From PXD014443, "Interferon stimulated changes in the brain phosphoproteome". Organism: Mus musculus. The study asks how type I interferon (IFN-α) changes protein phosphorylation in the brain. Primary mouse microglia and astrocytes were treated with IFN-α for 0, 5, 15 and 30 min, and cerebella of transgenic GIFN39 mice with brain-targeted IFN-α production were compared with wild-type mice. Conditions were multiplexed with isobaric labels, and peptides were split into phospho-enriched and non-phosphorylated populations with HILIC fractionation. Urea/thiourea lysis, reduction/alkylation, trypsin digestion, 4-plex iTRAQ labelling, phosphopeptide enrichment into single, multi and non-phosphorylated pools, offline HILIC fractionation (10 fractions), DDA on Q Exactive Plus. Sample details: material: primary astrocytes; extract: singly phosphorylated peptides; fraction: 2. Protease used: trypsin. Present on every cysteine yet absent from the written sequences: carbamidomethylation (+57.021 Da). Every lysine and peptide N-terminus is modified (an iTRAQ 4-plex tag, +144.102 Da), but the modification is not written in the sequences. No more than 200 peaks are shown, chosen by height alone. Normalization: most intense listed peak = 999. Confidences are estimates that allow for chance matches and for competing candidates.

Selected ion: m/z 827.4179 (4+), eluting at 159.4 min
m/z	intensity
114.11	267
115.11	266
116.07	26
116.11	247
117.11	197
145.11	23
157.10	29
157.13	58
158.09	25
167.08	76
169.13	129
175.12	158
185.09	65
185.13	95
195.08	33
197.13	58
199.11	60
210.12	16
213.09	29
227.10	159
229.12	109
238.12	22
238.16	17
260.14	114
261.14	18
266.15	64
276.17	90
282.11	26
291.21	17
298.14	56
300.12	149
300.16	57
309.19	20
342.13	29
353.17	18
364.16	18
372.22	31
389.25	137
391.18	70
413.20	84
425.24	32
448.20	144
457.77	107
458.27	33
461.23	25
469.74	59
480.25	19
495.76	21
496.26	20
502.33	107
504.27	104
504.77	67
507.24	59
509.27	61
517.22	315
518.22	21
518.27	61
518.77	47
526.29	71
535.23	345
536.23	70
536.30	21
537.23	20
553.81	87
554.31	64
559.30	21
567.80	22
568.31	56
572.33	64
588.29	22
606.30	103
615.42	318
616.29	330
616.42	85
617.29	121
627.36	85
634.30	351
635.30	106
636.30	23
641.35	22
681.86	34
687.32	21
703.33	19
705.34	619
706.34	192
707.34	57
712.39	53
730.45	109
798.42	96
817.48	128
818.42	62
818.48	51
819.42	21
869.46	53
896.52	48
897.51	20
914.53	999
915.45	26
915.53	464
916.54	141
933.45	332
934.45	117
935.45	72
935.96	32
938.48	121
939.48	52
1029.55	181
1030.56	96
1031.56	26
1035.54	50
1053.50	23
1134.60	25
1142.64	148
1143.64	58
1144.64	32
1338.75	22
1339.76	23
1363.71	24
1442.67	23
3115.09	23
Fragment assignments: y1 at 175.12; y2 at 276.17; y3 at 389.25; y4 at 502.33; y5 at 615.42; y6 at 730.45; y7 at 817.48; y8 at 914.53; y8^2 at 457.77; y9 at 1029.55; y10 at 1142.64; y12 at 1338.75; b1 at 260.14; b2 at 391.18; b3 at 448.20; b4 at 535.23; b5 at 634.30; b6 at 705.34; b7 at 818.42; b8 at 933.45; y1-NH3 at 158.09; y3-NH3 at 372.22; y8-H2O at 896.52; b4-H2O at 517.22; b5-H2O at 616.29; b6-H2O at 687.32; a4 at 507.24; a5 at 606.30; internal PS-CO at 157.10; internal AL-CO at 157.13; internal PS-H2O at 167.08; internal PV-CO at 169.13; internal PS at 185.09; internal AL at 185.13; internal PV at 197.13; internal PE-CO at 199.11; internal DP at 213.09; internal PE at 227.10; internal LD at 229.12; internal DPS-H2O at 282.11; internal PEA at 298.14; internal DPS at 300.12; internal ALD at 300.16; internal DPE at 342.13; internal LDPS at 413.20; internal PVLD at 425.24; internal PSDLI at 526.29; internal PEAGK at 627.36; tag ion at 145.11; reporter ion at 114.11; reporter ion at 115.11; reporter ion at 116.11; reporter ion at 117.11; b1 13C at 261.14; y8^2 13C at 458.27; b4-H2O 13C at 518.22; b4 13C at 536.23; b4 13C2 at 537.23; y5 13C at 616.42; b5-H2O 13C at 617.29; b5 13C at 635.30; b6 13C at 706.34; y7 13C at 818.48; b7 13C at 819.42; y8 13C at 915.53; y8 13C2 at 916.54; b8 13C at 934.45; b8 13C2 at 935.45; y9 13C at 1030.56; y9 13C2 at 1031.56; y10 13C at 1143.64; y10 13C2 at 1144.64; y12 13C at 1339.76
Likeliest peptide: DMGSVALDPEAGKGNAS[Phospho]PVLDPSDLILTR
How sure: confident, 99%
Modified residues: phosphorylation on S17
Calculated monoisotopic mass: 3305.6458 Da
Precursor mass error: -1.0 ppm
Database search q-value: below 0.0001
Organism: Mus musculus
Order taken from the database: P9-S17, P18-V19